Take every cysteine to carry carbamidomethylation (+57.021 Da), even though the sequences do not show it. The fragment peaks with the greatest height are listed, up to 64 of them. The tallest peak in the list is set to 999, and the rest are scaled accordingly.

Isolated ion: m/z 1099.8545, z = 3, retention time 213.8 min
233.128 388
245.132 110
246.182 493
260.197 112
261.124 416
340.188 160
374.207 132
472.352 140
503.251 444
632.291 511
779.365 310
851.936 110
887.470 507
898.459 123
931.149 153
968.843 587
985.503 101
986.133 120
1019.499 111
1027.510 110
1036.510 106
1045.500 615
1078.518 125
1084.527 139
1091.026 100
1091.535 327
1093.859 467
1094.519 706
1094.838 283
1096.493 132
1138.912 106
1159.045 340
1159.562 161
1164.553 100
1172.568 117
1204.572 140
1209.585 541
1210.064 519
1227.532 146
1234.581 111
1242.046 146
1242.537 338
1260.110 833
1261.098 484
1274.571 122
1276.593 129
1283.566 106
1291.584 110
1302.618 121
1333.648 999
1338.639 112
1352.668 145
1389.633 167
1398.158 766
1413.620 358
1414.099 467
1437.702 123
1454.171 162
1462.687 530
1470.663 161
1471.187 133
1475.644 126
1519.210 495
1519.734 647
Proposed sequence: YPLEEFTTDNQQEEARCLEEVEDLIVK
Estimated probability: 95%
Could also be: n/a
Monoisotopic mass: 3296.5395 Da
Explained intensity: 54%
Backbone bonds with an ion: 14 of 26
Species: Mus musculus
Neutral mass: 3296.542 Da
Stretches of unproven order: N10-E13, E14-E20, E22-D23, V26-K27
Fragment assignments:
233.128 388 a2
245.132 110 ?
246.182 493 y2
260.197 112 ?
261.124 416 b2
340.188 160 internal-PLE
374.207 132 b3
472.352 140 y4
503.251 444 b4
632.291 511 b5
779.365 310 b6
851.936 110 y14(2+)
887.470 507 ?
898.459 123 ?
931.149 153 ?
968.843 587 ?
985.503 101 ?
986.133 120 ?
1019.499 111 ?
1027.510 110 ?
1036.510 106 ?
1045.500 615 y26(3+)
1078.518 125 ?
1084.527 139 ?
1091.026 100 ?
1091.535 327 ?
1093.859 467 prec-18(3+)
1094.519 706 ?
1094.838 283 ?
1096.493 132 b9
1138.912 106 ?
1159.045 340 y19(2+)
1159.562 161 ?
1164.553 100 ?
1172.568 117 ?
1204.572 140 ?
1209.585 541 y20(2+)
1210.064 519 ?
1227.532 146 ?
1234.581 111 ?
1242.046 146 b20(2+)
1242.537 338 ?
1260.110 833 y21(2+)
1261.098 484 ?
1274.571 122 ?
1276.593 129 ?
1283.566 106 ?
1291.584 110 b21(2+)
1302.618 121 ?
1333.648 999 y22(2+)
1338.639 112 ?
1352.668 145 ?
1389.633 167 y23-17(2+)
1398.158 766 y23(2+)
1413.620 358 b23(2+)
1414.099 467 ?
1437.702 123 ?
1454.171 162 y24-17(2+)
1462.687 530 y24(2+)
1470.663 161 ?
1471.187 133 ?
1475.644 126 ?
1519.210 495 y25(2+)
1519.734 647 ?

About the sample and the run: The sample is from Mus musculus. Conditions of this sample: material: primary hepatocytes; genotype: liver-specific Cluh knockout. The digest was prepared with trypsin. Recorded with HCD fragmentation (instrument: Q Exactive).